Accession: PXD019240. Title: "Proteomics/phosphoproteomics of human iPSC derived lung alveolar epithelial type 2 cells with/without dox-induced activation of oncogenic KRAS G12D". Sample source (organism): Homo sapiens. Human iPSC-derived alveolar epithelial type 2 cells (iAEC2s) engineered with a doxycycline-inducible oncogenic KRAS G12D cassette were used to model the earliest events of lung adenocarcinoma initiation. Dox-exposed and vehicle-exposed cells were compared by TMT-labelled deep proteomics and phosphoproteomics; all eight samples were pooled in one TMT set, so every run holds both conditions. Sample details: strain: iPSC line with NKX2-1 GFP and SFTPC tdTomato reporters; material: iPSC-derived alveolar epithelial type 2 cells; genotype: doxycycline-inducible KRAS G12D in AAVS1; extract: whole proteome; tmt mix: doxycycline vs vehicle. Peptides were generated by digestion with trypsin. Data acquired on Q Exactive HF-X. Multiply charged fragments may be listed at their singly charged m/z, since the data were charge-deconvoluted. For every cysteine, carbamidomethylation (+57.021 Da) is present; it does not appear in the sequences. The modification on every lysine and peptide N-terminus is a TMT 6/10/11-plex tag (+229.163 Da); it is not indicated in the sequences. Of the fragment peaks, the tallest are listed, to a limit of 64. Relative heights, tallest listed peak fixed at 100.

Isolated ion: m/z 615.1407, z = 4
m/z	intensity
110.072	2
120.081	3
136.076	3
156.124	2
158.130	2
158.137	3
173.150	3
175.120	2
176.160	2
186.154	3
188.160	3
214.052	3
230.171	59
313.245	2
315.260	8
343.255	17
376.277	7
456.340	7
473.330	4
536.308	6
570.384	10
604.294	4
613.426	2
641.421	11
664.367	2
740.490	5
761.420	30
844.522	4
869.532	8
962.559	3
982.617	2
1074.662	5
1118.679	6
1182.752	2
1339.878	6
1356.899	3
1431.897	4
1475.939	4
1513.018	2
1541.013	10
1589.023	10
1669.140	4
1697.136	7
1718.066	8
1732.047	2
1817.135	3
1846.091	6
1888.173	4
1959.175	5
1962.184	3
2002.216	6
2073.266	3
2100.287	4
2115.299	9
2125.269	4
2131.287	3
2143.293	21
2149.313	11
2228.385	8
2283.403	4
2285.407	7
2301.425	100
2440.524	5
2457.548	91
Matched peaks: y1+ +K 376.28; y2+ +C 536.31; y3+ +Q 664.37; y4+ +P 761.42; y5+ +K 1118.68; y6+ +K 1475.94; y7+ +L 1589.02; y8+ +E 1718.07; y9+ +V 1817.14; y10+ +A 1888.17; y11+ +N 2002.22; y12+ +I 2115.30; b1+ +L 343.26; b2+ +I 456.34; b3+ +N 570.38; b4+ +A 641.42; b5+ +V 740.49; b6+ +E 869.53; b7+ +L 982.62; b8+ +K 1339.88; b9+ +K 1697.14; a1+ 315.26; a4+ 613.43; a9+ 1669.14; parent+ 2457.55; cleaved tag 230.17
Best hit: LINAVELKKPQCK
How sure: firm, 99%
Also possible: -
Mods: only the fixed ones
Elemental formula: C100[13C]16H201N23[15N]4O27S
Monoisotopic mass: 2456.5324 Da
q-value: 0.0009
Protein: Methionine--tRNA ligase, cytoplasmic (MARS1, P56192)
Location: 424-436
Species: Homo sapiens
Residues the ladder does not order: none